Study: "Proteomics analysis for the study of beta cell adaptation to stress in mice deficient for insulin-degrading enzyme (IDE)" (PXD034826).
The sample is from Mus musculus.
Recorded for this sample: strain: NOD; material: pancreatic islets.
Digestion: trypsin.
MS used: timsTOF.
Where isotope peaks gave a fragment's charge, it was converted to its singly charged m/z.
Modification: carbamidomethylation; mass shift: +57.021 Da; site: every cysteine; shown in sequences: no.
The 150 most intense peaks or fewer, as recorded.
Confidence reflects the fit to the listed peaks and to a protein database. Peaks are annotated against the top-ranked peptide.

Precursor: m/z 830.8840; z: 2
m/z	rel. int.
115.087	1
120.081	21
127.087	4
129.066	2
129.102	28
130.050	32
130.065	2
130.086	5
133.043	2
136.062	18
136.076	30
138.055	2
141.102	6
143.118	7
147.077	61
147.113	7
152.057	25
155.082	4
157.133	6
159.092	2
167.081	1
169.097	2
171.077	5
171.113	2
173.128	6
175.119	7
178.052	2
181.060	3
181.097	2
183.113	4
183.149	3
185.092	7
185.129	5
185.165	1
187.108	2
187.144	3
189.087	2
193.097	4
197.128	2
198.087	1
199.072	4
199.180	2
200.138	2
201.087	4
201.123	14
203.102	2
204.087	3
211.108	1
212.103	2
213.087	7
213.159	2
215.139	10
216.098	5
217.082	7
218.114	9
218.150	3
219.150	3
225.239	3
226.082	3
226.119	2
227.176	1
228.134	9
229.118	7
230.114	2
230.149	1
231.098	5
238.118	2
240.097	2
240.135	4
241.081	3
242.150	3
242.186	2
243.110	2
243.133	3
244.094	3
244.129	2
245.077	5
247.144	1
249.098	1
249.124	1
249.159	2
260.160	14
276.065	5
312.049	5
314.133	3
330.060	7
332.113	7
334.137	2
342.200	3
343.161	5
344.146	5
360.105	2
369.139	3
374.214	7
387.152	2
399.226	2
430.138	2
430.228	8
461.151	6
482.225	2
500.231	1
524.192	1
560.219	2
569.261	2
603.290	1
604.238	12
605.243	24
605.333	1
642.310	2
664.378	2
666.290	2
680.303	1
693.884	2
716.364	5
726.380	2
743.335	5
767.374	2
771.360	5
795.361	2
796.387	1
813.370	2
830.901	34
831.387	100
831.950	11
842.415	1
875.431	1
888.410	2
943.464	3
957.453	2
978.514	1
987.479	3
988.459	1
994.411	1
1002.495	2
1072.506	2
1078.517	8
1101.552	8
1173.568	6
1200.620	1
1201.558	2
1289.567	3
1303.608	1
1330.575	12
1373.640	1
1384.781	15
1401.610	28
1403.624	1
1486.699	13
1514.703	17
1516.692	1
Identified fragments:
147.077 → y1
130.050 → y1-17
1401.610 → b12
1514.703 → b13
260.160 → y2
1486.699 → a13
1330.575 → b11
1101.552 → y9
217.082 → b2
332.113 → b3
461.151 → b4
344.146 → internal DEV
771.360 → y13-18^2
199.072 → b2-18
242.150 → y2-18
943.464 → b8
243.133 → y2-17
1002.495 → y8
129.066 → y1-18
360.105 → internal DDE
189.087 → a2
1072.506 → b9
560.219 → b5
1200.620 → y10
Interpretation: TDDEVVQREEEAIQ
ID confidence: firm, 99%
Other candidates: -
Modifications: none
Elemental formula: C67H109N19O30
Calculated monoisotopic mass: 1659.7588 Da
Mass error: -3.2 ppm
Bond coverage: 10 of 13
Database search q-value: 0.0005
Neutral mass: 1659.753 Da
Cleavage: one end was not made by the enzyme
Residues whose order the peaks leave open: T1-D2, Q7-R8